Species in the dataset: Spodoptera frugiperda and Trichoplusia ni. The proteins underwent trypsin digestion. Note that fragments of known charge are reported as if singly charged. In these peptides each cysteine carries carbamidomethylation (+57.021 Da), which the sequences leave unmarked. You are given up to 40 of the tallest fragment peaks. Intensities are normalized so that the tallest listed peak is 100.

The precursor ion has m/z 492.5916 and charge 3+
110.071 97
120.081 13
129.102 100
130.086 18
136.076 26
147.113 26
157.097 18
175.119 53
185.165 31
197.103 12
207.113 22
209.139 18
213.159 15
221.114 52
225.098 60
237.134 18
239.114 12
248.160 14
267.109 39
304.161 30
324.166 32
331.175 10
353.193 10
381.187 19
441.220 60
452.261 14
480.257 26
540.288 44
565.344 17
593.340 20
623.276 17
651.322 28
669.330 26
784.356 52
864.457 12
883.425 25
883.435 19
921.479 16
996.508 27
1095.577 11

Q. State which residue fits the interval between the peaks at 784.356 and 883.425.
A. The residue matching the gap of 99.069 is valine (V), residue mass 99.068.

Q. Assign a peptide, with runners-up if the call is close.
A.
1. GVSHVLVDEVHER, probability 0.99

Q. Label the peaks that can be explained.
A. 110.071 imm H, 129.102 a2, 157.097 b2, 175.119 y1, 185.165 internal VL-CO, 197.103 internal SH-CO, 209.139 internal HV-CO, 213.159 internal VL, 221.114 y3++, 225.098 internal SH, 237.134 internal HV, 239.114 internal HE-CO, 267.109 internal HE, 304.161 y2, 324.166 internal VSH, 353.193 a4, 381.187 b4, 441.220 y3, 452.261 a5, 480.257 b5, 540.288 y4, 565.344 a6, 593.340 b6, 651.322 b12++, 669.330 y5, 784.356 y6, 883.425 y7, 996.508 y8, 1095.577 y9